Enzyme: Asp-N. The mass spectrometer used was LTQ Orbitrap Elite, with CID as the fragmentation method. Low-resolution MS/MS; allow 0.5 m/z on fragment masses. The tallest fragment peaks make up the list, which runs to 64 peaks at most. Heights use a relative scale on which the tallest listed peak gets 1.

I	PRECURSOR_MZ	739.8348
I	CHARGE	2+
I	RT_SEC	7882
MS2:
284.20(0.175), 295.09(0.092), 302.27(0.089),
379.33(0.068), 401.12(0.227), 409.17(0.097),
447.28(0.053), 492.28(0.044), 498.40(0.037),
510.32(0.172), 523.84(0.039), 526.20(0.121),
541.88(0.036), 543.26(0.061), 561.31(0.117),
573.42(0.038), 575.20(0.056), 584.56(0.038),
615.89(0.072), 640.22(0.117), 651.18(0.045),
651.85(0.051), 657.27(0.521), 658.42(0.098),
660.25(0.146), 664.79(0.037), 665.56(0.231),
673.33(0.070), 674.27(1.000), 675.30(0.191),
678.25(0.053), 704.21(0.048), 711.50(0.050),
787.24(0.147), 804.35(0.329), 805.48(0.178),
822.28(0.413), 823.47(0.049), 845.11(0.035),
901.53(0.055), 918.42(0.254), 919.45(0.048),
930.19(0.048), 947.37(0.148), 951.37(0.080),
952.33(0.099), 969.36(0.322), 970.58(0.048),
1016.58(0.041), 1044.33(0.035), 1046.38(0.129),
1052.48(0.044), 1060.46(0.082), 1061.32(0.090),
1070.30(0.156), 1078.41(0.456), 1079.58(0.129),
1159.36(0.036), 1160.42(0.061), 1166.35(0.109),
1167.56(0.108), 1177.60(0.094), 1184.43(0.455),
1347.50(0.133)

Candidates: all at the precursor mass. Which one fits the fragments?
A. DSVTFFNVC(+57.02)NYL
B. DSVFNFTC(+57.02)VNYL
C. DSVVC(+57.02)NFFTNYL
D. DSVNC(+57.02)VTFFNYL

Best fit: C
The matched b and y ions number 7 for A, 7 for B, 17 for C and 9 for D.

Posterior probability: 99%
Fragment assignments:
295.09 → y2
409.17 → y3
510.32 → y4
657.27 → y5
804.35 → y6
918.42 → y7
1078.41 → y8
1177.60 → y9
302.27 → b3
401.12 → b4
561.31 → b5
822.28 → b7
969.36 → b8
1070.30 → b9
1184.43 → b10
1347.50 → b11
492.28 → y4-H2O
640.22 → y5-NH3
787.24 → y6-NH3
1060.46 → y8-H2O
1061.32 → y8-NH3
1160.42 → y9-NH3
284.20 → b3-H2O
543.26 → b5-H2O
951.37 → b8-H2O
952.33 → b8-NH3
1052.48 → b9-H2O
1166.35 → b10-H2O
658.42 → y5 iso1
805.48 → y6 iso1
823.47 → b7 iso1
919.45 → y7 iso1
1079.58 → y8 iso1